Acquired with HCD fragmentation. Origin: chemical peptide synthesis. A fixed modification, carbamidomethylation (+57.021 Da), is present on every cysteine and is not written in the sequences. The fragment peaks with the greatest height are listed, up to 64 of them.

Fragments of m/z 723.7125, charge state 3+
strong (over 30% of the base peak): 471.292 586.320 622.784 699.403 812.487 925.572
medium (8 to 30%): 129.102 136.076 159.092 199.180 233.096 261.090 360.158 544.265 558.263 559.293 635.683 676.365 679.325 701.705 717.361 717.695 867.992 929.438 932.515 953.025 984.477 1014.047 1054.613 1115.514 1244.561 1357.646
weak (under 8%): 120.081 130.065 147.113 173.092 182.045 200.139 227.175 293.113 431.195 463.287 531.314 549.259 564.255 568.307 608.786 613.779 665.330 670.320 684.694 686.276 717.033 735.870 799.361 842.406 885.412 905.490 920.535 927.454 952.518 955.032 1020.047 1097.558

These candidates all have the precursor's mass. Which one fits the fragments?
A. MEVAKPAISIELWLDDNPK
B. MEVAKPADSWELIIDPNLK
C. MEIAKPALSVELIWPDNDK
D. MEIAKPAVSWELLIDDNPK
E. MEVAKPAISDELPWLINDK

Option B.

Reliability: 0.99
Fragment assignments:
699.403: y6
812.487: y7
622.784: b11 2+
471.292: y4
925.572: y8
586.320: y5
1244.561: b11
679.325: b12 2+
261.090: b2
1357.646: b12
929.438: b9
159.092: imm(W)
129.102: y1-H2O
1115.514: b10
1054.613: y9
360.158: b3
199.180: int LI-CO
558.263: b10 2+
559.293: b5
233.096: a2
227.175: int LI
431.195: b4
955.032: y17 2+
686.276: int PADSWE
670.320: b12-H2O 2+
735.870: b13 2+
842.406: b8
613.779: b11-H2O 2+
147.113: y1
905.490: y16 2+
463.287: y8 2+
200.139: int AK
549.259: b10-H2O 2+
568.307: y5-H2O